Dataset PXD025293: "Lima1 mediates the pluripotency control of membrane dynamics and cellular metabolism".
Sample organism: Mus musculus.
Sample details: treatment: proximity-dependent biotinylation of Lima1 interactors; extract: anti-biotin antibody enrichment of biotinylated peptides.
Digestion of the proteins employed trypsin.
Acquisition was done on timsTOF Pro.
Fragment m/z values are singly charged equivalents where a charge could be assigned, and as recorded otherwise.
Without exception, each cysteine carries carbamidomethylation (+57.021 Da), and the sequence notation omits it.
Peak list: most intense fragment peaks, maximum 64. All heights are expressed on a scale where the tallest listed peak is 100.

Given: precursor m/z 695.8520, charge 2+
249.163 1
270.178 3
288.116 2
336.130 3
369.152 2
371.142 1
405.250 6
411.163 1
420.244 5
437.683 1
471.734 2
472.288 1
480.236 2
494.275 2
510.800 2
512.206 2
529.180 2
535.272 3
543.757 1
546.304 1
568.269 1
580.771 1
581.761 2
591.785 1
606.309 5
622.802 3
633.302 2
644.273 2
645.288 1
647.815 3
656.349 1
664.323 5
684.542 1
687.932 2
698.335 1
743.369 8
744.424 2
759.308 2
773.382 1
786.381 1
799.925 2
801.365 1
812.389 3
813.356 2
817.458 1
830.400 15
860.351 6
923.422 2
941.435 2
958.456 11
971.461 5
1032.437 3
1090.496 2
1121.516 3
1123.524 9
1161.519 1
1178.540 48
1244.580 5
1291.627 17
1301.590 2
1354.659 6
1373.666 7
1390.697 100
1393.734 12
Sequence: VIGYQSHADTATK
Match confidence: confident, 99%
Alternative assignments: none
Mods: none
Formula: C60H95N17O21
Mass error: +0.4 ppm
Matched intensity: 68%
Bond coverage: 10 of 12
Protein: Eukaryotic translation initiation factor 4E (Eif4e, P63073)
Species: Mus musculus
Peptide ends: one end was not made by the enzyme
Order not shown by the fragments: T10-T12
What each peak is:
| m/z | ion |
|---|---|
| 1390.70 | p |
| 1178.54 | y11 |
| 1291.63 | y12 |
| 830.40 | y8 |
| 958.46 | y9 |
| 743.37 | y7 |
| 606.31 | y6 |
| 420.24 | y4 |
| 1244.58 | b12 |
| 971.46 | b9 |
| 535.27 | y5 |
| 622.80 | b12++ |
| 270.18 | b3 |
| 812.39 | y8-H2O |
| 1121.52 | y10 |
| 941.44 | y9-NH3 |
| 288.12 | int ADT |
| 1161.52 | y11-NH3 |
| 411.16 | int SHAD |
| 580.77 | y11-H2O++ |